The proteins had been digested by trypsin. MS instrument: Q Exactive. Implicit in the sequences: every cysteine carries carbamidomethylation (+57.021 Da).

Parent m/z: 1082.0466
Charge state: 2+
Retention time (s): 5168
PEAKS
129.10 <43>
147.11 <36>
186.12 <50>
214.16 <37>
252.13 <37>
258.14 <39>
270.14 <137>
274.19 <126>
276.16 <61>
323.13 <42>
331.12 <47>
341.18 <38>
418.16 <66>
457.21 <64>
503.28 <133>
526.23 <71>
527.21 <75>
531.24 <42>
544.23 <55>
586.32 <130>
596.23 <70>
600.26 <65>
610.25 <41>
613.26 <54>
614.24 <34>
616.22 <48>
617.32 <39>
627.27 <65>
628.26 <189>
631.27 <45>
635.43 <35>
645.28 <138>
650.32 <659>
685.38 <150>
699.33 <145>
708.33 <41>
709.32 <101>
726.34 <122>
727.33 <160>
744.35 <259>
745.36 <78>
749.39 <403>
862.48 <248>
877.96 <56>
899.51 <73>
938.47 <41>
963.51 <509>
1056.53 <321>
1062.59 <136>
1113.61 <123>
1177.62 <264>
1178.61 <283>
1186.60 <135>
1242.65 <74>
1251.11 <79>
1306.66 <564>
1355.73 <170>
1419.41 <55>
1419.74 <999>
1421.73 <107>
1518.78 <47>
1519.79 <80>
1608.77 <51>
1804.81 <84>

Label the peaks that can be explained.
147.11 [y1], 276.16 [y2], 503.28 [y4], 650.32 [y5], 749.39 [y6], 963.51 [y8], 1062.59 [y9], 1306.66 [y11], 1419.74 [y12], 938.47 [y17(2+)], 531.24 [b6], 645.28 [b7], 744.35 [b8], 129.10 [y1-H2O], 258.14 [y2-H2O], 586.32 [y5-CH4SO], 685.38 [y6-CH4SO], 899.51 [y8-CH4SO], 1113.61 [y10-CH4SO], 1242.65 [y11-CH4SO], 270.14 [b3-H2O], 341.18 [b4-H2O], 627.27 [b7-H2O], 628.26 [b7-NH3], 726.34 [b8-H2O], 727.33 [b8-NH3], 331.12 [int. SAGD]

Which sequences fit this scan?
LSSAGDNVLEDVTLVM[+15.9949]NLEK
How sure: 99%

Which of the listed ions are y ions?
y1, y2, y4, y5, y6, y8, y9, y11, y12 and y17.